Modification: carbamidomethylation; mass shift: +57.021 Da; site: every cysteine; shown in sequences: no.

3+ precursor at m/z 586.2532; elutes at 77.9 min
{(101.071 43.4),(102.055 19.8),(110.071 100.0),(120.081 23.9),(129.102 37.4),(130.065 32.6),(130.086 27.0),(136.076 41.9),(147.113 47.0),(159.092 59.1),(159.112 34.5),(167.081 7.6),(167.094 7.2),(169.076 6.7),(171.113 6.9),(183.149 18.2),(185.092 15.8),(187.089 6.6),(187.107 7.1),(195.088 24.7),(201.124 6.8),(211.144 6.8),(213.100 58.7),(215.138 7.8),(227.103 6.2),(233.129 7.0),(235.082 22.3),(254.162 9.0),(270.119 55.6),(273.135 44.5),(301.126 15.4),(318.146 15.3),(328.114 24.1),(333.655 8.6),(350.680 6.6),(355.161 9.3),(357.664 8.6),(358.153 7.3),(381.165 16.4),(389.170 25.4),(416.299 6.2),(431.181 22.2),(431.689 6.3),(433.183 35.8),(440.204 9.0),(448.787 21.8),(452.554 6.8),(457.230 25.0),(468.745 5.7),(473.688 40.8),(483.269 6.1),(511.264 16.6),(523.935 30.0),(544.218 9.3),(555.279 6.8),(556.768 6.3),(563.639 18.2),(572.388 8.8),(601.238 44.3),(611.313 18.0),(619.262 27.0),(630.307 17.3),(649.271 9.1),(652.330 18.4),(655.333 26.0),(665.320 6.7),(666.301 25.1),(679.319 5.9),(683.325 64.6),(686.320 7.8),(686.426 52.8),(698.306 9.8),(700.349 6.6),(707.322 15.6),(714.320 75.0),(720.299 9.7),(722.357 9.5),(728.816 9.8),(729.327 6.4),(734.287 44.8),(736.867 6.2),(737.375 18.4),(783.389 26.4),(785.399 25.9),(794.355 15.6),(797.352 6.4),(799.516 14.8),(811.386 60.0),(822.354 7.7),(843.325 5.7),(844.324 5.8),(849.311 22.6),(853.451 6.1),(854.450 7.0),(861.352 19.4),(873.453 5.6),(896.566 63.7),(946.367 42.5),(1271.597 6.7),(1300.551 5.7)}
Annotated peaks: 101.071 immonium Q, 102.055 immonium E, 110.071 immonium H, 136.076 immonium Y, 159.092 immonium W, 195.088 y2-H2O, 213.100 y2, 270.119 y3, 273.135 a2, 301.126 b2, 328.114 PDD internal, 333.655 b5-NH3(2+), 355.161 PEQ internal, 358.153 YGH internal, 433.183 y4, 440.204 b3-NH3, 457.230 b3, 473.688 y8(2+), 511.264 RPEQ internal, 619.262 y5, 655.333 a5, 665.320 b5-H2O, 666.301 b5-NH3, 683.325 b5, 720.299 y12-NH3(2+), 728.816 y12(2+), 734.287 y6, 783.389 a6, 794.355 b6-NH3, 811.386 b6, 849.311 y7, 946.367 y8
Sequences that fit:
* NWRPEQPDDWYGHG	0.99
Formula: C79H101N23O24; Calculated monoisotopic mass: 1755.7390 Da; Precursor mass error: -0.7 ppm; Share of listed intensity explained: 49%; From protein: Asialoglycoprotein receptor 1 (ASGR1, P07306); Protein positions: 235-248; Species: Homo sapiens

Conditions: Sample species: Homo sapiens. The sample: method: Q Exactive, LC-MS/MS. Ion dissociation was performed by HCD.